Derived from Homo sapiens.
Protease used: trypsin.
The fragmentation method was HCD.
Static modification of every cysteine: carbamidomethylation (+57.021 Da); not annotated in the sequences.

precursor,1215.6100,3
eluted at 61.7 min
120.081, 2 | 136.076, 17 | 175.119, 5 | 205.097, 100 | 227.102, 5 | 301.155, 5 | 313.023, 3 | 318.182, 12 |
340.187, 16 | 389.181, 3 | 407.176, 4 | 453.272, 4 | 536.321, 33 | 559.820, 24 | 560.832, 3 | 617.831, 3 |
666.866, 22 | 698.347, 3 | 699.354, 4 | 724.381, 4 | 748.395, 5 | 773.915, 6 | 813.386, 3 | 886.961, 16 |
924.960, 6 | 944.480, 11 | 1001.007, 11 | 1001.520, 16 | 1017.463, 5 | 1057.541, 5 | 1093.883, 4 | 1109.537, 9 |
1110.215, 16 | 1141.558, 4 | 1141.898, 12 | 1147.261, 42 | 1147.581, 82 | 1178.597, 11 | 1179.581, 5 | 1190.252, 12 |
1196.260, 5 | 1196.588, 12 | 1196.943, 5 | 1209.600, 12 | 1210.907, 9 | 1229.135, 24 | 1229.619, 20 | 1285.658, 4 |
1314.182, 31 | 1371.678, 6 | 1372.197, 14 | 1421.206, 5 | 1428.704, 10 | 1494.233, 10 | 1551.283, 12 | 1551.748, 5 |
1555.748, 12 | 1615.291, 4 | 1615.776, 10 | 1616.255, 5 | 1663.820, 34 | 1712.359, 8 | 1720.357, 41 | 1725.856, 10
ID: [Acetyl]-YLPEIMNDGLTNQINNPEVDVDITRPDTFIR (confidence 90%)
Monoisotopic mass: 3643.7828 Da
Precursor error: +6.9 ppm
Backbone bonds with an ion: 20 of 30
Protein match: Glypican-6 (GPC6, Q9Y625)
Location: 431-461
Neutral mass: 3643.808 Da
Residues whose order the peaks leave open: E4-I5, N12-Q13, P17-E18, V21-D22, I23-R25, P26-D27, T28-I30
Annotated peaks:
* 175.119 = y1
* 536.321 = y4
* 748.395 = y6
* 559.820 = y9^2
* 666.866 = y11^2
* 724.381 = y12^2
* 773.915 = y13^2
* 886.961 = y15^2
* 1001.007 = y17^2
* 1057.541 = y18^2
* 1178.597 = y20^2
* 1229.135 = y21^2
* 1285.658 = y22^2
* 1314.182 = y23^2
* 1371.678 = y24^2
* 1428.704 = y25^2
* 1494.233 = y26^2
* 1615.291 = y28^2
* 1663.820 = y29^2
* 1720.357 = y30^2
* 301.155 = b2-H2O
* 1209.600 = parent-H2O^3
* 340.187 = internal LPE
* 453.272 = internal LPEI
* 120.081 = immonium F
* 136.076 = immonium Y